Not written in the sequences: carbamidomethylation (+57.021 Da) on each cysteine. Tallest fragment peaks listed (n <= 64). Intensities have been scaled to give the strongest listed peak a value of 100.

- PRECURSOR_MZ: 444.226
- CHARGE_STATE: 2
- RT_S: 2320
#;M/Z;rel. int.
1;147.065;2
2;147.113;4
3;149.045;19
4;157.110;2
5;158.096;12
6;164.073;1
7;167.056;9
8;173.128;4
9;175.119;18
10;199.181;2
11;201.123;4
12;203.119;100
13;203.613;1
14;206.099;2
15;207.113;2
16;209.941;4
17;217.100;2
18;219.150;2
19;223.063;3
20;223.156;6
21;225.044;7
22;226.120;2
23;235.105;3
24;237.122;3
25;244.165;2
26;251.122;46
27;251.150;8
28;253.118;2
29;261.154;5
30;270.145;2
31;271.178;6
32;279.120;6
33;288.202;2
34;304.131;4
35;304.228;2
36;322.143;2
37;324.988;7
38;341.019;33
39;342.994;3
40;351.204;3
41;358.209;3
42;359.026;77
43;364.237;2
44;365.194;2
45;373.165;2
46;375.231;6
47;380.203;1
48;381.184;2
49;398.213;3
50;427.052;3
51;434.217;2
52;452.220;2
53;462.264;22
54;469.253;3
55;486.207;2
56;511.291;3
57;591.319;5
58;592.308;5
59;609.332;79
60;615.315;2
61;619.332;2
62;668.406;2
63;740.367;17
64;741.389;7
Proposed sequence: FMFSSLR
P(correct): 99%
Alternative assignments: none
Modified residues: none; Calculated monoisotopic mass: 886.4371 Da; Matched intensity: 38%; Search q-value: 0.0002; Residues the ladder does not order: none
Explained peaks: y1-NH3 (158.096), y1 (175.119), a2 (251.122), y2-NH3 (271.178), b2 (279.120), y2 (288.202), y3-NH3 (358.209), y3 (375.231), y4 (462.264), y5-H2O (591.319), y5-NH3 (592.308), y5 (609.332), y6 (740.367)

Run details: Material from Homo sapiens was analysed. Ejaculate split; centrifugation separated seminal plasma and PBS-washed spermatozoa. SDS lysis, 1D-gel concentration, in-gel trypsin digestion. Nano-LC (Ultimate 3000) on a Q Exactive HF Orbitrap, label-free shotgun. The sample: material: whole ejaculate; clinical group: healthy normozoospermic fertile. Proteins were digested with trypsin. Measured on Q Exactive HF.